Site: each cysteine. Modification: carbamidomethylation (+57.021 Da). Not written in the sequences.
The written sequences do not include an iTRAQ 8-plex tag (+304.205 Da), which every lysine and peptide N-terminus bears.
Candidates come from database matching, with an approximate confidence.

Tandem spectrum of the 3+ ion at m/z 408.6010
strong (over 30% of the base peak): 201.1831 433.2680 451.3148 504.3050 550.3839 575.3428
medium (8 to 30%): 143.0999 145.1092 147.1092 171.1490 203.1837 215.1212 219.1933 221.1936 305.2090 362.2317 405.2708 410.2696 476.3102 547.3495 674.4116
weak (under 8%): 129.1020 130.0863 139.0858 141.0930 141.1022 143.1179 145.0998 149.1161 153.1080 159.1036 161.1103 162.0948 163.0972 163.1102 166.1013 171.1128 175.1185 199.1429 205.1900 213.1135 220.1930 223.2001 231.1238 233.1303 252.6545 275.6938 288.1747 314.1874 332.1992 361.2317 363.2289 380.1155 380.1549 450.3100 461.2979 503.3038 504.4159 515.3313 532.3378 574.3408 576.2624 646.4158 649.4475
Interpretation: GAAAVVK, probability 0.98
Elemental formula: C41[13C]14H98N14[15N]2O14
Calculated monoisotopic mass: 1222.7859 Da
Precursor mass error: -3.8 ppm
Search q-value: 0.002
Source protein: Lipoprotein (MAE_45790, B0JUF3)
Protein's organism: Microcystis aeruginosa
Neutral mass: 1222.781 Da
Stretches of unproven order: none
Fragment annotation: internal AV-CO 143.1179; internal AV 171.1128; internal VV-CO 171.1490; internal VV 199.1429; y2++ 275.6938; whole tag 305.2090; b1 362.2317; a2 405.2708; b2 433.2680; y1 451.3148; a3 476.3102; b3 504.3050; a4 547.3495; y2 550.3839; b4 575.3428; a5 646.4158; y3 649.4475; b5 674.4116

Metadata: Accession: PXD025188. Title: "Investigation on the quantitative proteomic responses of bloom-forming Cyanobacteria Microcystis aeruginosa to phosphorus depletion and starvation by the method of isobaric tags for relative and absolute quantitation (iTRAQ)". Sample organism: Microcystis aeruginosa. Conditions of this sample: strain: FACHB-905; material: cells; medium: BG-11 with varied phosphorus; time: 7 days; mixed conditions: phosphorus 5.4 mg/L (2 replicates), 0.054 mg/L (3 replicates), 0 mg/L (3 replicates); fraction: SCX fraction 8. The protein sample was treated with trypsin for digestion. Fragmentation: HCD; instrument: Q Exactive HF.